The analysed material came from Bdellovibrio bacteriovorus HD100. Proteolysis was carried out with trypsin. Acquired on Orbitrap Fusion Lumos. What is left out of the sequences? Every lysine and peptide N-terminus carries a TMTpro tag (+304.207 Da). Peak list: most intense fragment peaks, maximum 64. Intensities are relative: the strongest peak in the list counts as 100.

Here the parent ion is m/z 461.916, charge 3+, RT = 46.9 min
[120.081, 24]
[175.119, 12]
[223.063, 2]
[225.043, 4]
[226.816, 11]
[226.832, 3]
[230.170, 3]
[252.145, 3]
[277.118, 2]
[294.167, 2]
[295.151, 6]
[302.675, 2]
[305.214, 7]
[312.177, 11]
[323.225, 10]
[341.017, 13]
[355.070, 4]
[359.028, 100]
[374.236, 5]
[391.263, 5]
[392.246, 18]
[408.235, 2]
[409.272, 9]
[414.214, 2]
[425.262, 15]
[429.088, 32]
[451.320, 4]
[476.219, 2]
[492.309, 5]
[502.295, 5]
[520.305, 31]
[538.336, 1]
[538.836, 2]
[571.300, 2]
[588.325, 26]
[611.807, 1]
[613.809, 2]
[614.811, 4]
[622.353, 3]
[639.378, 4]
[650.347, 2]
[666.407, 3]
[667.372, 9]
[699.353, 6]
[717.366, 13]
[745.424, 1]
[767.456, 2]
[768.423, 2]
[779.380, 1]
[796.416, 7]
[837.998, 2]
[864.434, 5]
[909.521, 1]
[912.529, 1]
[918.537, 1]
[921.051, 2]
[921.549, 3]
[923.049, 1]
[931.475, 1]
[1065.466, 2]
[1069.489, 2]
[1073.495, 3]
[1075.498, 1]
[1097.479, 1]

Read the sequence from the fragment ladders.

Charge 3+ and m/z 461.916 put the neutral mass of the precursor at 1382.726 Da.

y ladder (C-terminus first), start = water + proton (19.018):
y1 175.119: +156.101 = R
y2 312.177: +137.058 = H
y3 425.262: +113.085 = L/I
y4 588.325: +163.063 = Y
y5 717.366: +129.041 = E
y6 864.434: +147.068 = F
Going from the last y ion to the whole peptide (MH+): 519.30 = a mass that would fit N + T, or Q + S, after taking off the terminal +304.21

For the b series, read from the N-terminus and start from a proton (1.007):
b1 392.246: +391.239 = S with the terminal +304.21
b2 520.305: +128.059 = Q
b3 667.372: +147.067 = F
b4 796.416: +129.044 = E

The matched peptide is SQFEYIHR, calculated mass 1382.727 Da. Note that the steps do not separate L from I.

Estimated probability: 99%
Peak annotations:
* 120.081 = F immonium
* 175.119 = y1
* 277.118 = internal FE
* 294.167 = y2-18
* 295.151 = y2-17
* 305.214 = intact tag
* 312.177 = y2
* 392.246 = b1
* 408.235 = y3-17
* 414.214 = internal YIH
* 425.262 = y3
* 492.309 = a2
* 502.295 = b2-18
* 520.305 = b2
* 571.300 = y4-17
* 588.325 = y4
* 639.378 = a3
* 650.347 = b3-17
* 667.372 = b3
* 699.353 = y5-18
* 717.366 = y5
* 768.423 = a4
* 796.416 = b4
* 864.434 = y6